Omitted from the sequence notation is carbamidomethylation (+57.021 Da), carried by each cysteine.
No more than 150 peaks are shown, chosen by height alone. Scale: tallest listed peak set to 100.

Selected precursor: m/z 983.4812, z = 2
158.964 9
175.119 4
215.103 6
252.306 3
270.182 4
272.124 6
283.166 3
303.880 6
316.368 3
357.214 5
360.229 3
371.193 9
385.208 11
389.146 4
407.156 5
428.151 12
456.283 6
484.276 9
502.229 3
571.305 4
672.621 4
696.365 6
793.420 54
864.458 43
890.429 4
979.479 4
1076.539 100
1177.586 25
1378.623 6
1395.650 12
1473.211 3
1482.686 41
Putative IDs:
1. VDVGLSW(diox)TPDAPGTYTVR (prob. 90%)
Monoisotopic mass: 1964.9480 Da
Share of listed intensity explained: 88%
Precursor neutral mass: 1964.948 Da
Residues whose order the peaks leave open: V1-D2, V3-G4, G13-V17
Matched peaks: 175.119 y1+, 215.103 b2+, 270.182 internal-VGL, 272.124 internal-DVG, 357.214 internal-VGLS, 371.193 b4+, 385.208 internal-DVGL, 389.146 internal-SW(diox)T-H2O, 407.156 internal-SW(diox)T, 456.283 a5+, 484.276 b5+, 571.305 b6+, 696.365 y6+, 793.420 y7+, 864.458 y8+, 890.429 b8+, 979.479 y9+, 1076.539 y10+, 1177.586 y11+, 1378.623 y12-NH3+, 1395.650 y12+, 1482.686 y13+

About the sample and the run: The sample originates from Nitrososphaera viennensis EN76. Conditions of this sample: strain: EN76; material: membrane fraction; medium: freshwater medium with ammonium chloride and pyruvate; setting: continuous bioreactor culture; extract: n-dodecyl-beta-D-maltoside solubilised membrane proteins, gel bands. Proteins were subjected to digestion with trypsin. Mass spectrometer used: Q Exactive HF. Multiply charged fragments may be listed at their singly charged m/z, since the data were charge-deconvoluted.